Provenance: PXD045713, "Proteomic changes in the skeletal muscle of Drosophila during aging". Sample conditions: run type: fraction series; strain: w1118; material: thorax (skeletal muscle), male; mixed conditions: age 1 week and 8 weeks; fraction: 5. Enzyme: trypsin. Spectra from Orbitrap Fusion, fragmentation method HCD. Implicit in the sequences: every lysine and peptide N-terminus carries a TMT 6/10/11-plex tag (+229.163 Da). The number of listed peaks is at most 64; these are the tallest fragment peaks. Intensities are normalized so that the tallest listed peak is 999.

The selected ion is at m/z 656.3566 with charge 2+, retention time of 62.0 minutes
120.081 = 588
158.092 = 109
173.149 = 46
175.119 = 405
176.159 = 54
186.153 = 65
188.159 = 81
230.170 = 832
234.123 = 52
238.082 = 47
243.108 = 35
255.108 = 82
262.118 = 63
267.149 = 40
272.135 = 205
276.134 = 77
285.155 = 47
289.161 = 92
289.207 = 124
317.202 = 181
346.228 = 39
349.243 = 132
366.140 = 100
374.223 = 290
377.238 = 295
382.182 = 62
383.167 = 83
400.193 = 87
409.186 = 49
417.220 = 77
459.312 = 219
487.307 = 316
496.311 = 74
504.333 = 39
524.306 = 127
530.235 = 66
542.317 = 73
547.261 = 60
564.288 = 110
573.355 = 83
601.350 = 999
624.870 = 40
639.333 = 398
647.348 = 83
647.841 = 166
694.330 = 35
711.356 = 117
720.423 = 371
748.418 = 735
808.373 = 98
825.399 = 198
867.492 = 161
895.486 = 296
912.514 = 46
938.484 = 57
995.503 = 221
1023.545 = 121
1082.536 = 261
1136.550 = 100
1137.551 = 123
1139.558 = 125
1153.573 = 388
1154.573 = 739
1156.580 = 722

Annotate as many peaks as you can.
601.350 -> b4, 230.170 -> whole tag, 748.418 -> b5, 120.081 -> immonium F, 175.119 -> y1, 720.423 -> a5, 487.307 -> b3, 895.486 -> b6, 374.223 -> b2, 995.503 -> y8, 459.312 -> a3, 272.135 -> y2-NH3, 825.399 -> y6, 317.202 -> b1, 647.841 -> p-NH3++, 867.492 -> a6, 289.207 -> a1, 1023.545 -> b7, 711.356 -> y5, 564.288 -> y4, 158.092 -> y1-NH3, 808.373 -> y6-NH3, 289.161 -> y2, 400.193 -> y3-NH3, 573.355 -> a4, 647.348 -> p-H2O++, 276.134 -> FQ internal, 417.220 -> y3, 262.118 -> NF internal, 547.261 -> y4-NH3, 938.484 -> y7, 234.123 -> NF-CO internal, 409.186 -> NFF internal, 285.155 -> GIN internal, 346.228 -> a2, 243.108 -> QN internal, 694.330 -> y5-NH3

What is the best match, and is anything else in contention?
1) SGINFFQNR - 90%

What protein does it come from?
IP16861p (l(2)01289, A2RVF1), residues 286 to 294.

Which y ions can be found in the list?
y1, y2, y3, y4, y5, y6, y7 and y8.